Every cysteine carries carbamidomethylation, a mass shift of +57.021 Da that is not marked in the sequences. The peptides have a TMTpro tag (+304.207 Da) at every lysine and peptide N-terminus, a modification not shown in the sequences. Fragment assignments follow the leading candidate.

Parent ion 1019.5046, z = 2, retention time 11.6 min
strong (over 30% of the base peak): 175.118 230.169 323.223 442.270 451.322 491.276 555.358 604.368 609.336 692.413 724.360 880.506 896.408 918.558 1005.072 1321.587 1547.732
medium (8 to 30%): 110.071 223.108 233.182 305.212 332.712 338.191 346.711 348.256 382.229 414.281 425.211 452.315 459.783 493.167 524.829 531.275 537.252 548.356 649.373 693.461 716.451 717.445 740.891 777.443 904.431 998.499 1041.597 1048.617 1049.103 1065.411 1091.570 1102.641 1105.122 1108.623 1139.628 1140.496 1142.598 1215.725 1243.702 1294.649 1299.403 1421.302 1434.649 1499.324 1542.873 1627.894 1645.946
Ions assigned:
y1: 175.118
whole tag: 305.212
a1: 348.256
y3: 425.211
b2: 491.276
b3: 604.368
y5: 609.336
b4: 717.445
y6: 724.360
b5: 880.506
y8: 896.408
y10-18: 1140.496
b7: 1142.598
y12: 1434.649
y13: 1547.732
Candidate: ADILYFDGDDAISYR 0.99
Precursor error: -3.4 ppm; Explained intensity: 36%; Bonds covered: 9 of 14; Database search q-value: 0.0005; Protein: Contactin-associated protein 1 (CNTNAP1, P78357); Species: Homo sapiens; Measured neutral mass: 2036.995 Da

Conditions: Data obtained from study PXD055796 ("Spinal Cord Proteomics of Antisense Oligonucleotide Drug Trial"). Sample source (organism): Homo sapiens. Experimental condition: run type: fraction series; material: spinal cord tissue; extract: high-pH reversed-phase peptide fraction; fraction: 60. The peptides result from digestion with trypsin. Acquired on Orbitrap Astral with HCD.